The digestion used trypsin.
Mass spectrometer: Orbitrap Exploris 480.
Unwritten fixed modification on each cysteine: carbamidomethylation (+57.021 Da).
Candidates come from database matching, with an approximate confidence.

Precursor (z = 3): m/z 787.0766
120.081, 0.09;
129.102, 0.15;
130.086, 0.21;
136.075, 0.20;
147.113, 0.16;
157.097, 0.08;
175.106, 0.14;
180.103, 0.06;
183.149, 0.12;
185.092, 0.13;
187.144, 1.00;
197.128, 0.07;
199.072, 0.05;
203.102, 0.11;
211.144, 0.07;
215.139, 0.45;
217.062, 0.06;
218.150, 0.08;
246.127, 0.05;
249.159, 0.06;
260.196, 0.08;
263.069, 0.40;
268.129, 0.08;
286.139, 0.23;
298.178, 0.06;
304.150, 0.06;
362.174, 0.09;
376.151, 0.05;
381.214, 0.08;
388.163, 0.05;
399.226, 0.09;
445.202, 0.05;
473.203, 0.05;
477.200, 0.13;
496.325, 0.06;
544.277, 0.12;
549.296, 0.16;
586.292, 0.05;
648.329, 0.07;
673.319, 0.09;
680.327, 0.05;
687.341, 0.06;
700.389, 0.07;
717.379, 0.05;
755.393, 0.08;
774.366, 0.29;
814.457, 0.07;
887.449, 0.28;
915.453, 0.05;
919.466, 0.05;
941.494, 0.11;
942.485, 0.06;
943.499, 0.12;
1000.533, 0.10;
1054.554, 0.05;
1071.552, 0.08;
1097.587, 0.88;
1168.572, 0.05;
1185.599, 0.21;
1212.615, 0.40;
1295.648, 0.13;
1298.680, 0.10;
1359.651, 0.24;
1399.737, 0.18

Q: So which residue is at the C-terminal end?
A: K, lysine.

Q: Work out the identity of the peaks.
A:
* 147.113 = y1
* 260.196 = y2
* 496.325 = y4
* 814.457 = y7
* 943.499 = y8
* 1071.552 = y9
* 1185.599 = y10
* 1298.680 = y11
* 1399.737 = y12
* 915.453 = y16++
* 203.102 = b2
* 304.150 = b3
* 129.102 = y1-H2O
* 130.086 = y1-NH3
* 1168.572 = y10-NH3
* 185.092 = b2-H2O
* 286.139 = b3-H2O
* 399.226 = b4-H2O
* 942.485 = b9-H2O
* 175.106 = a2
* 120.081 = Imm-F

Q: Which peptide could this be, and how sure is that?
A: TTTLLEDSVTLNQENGFHVLK
Confidence: 99%
Could also be: -
Likely co-fragmented peptide: TLM[+15.9949]DPIITEYYAK (2+), giving b2 215.139, y2 218.150, b3 362.174, y3 381.214, b4 477.200, y4 544.277, y5 673.319, b6 687.341, y6 774.366, y7 887.449, y8 1000.533, y9 1097.587, y10 1212.615, y11 1359.651